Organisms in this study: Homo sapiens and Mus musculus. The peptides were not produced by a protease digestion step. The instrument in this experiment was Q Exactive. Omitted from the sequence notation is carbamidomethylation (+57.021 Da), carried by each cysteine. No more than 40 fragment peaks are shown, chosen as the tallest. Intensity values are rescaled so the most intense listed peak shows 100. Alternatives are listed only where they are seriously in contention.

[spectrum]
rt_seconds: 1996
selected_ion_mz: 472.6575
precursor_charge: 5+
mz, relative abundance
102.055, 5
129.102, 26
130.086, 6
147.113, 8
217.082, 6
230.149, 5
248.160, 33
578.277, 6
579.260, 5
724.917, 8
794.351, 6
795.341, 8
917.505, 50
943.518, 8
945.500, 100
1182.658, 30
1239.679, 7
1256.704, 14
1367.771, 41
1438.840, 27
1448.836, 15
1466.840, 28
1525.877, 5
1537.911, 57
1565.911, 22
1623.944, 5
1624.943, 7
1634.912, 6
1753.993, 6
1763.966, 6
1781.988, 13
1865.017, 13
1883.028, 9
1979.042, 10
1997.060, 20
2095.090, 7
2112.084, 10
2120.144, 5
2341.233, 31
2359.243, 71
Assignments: 147.113 y1 | 248.160 y2 | 578.277 y5 | 794.351 y7 | 2120.144 y19 | 1182.658 b10 | 1239.679 b11 | 1367.771 b12 | 1466.840 b13 | 1565.911 b14 | 1781.988 b16 | 1883.028 b17 | 1997.060 b18 | 2112.084 b19 | 129.102 y1-H2O | 130.086 y1-NH3 | 230.149 y2-H2O | 1448.836 b13-H2O | 724.917 b13-H2O++ | 1763.966 b16-H2O | 1865.017 b17-H2O | 2095.090 b19-NH3 | 1438.840 a13 | 1537.911 a14 | 1753.993 a16 | 2359.243 parent | 217.082 SE internal | 102.055 immonium E
Rank 1: (pyro)-QKTTTRRIVDGKVVSETNDTK (confidence 0.99)
Elemental formula: C98H171N31O36
Monoisotopic mass: 2358.2503 Da
Precursor mass error: +0.3 ppm
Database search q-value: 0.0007
Protein's organism: Homo sapiens
Order not fixed by the main ion series: Q1-K2, T3-D10, S15-E16